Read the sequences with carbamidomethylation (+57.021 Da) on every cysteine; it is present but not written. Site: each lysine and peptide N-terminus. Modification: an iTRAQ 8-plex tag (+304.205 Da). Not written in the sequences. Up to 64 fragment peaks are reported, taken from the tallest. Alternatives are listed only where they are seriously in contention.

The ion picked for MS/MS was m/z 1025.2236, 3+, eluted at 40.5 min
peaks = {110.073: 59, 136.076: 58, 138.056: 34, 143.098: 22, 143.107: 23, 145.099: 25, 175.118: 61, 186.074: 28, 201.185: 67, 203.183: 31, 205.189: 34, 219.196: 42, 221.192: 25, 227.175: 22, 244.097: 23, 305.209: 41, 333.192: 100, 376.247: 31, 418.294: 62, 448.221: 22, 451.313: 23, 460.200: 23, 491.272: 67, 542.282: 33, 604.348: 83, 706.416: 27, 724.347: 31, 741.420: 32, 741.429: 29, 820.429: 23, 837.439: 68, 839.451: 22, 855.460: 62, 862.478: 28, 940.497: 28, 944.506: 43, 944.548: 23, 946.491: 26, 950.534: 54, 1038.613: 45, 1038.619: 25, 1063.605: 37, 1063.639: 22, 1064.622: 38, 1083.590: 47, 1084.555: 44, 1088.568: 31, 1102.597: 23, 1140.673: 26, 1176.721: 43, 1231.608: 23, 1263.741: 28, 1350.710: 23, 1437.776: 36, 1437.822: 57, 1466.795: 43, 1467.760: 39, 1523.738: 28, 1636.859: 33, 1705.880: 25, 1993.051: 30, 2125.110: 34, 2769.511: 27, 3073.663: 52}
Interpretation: ADKDQANDGLSSSLLILYLDSAR, near certain
Modifications: only the fixed ones | Elemental formula: C119[13C]14H221N35[15N]2O45 | Theoretical neutral mass: 3072.6553 Da | Matched intensity: 37% | Cleavages seen: 13 of 22 | From protein: Extended synaptotagmin 2 (ESYT2, A0ABI7VRF6) | Species: Felis catus | Observed mass: 3072.649 Da | Stretches of unproven order: K3-D4, Q5-D8, G9-L10, L17-L19, S21-A22
What each peak is: [(136.076, "Imm-Y"), (175.118, "y1+"), (333.192, "y3+"), (376.247, "b1+"), (448.221, "y4+"), (491.272, "b2+"), (820.429, "y7-NH3+"), (837.439, "y7+"), (940.497, "b13-H2O++"), (950.534, "y8+"), (1038.613, "b4+"), (1063.605, "y9+"), (1176.721, "y10+"), (1263.741, "y11+"), (1437.776, "y13+"), (1466.795, "b8+"), (1636.859, "b10+"), (1705.880, "b11-H2O+"), (1993.051, "b14-H2O+"), (3073.663, "precursor+")]

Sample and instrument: Sample from Felis catus. Experimental condition: time: 7 days post-infection. The peptides result from digestion with trypsin. The instrument used was TripleTOF 5600.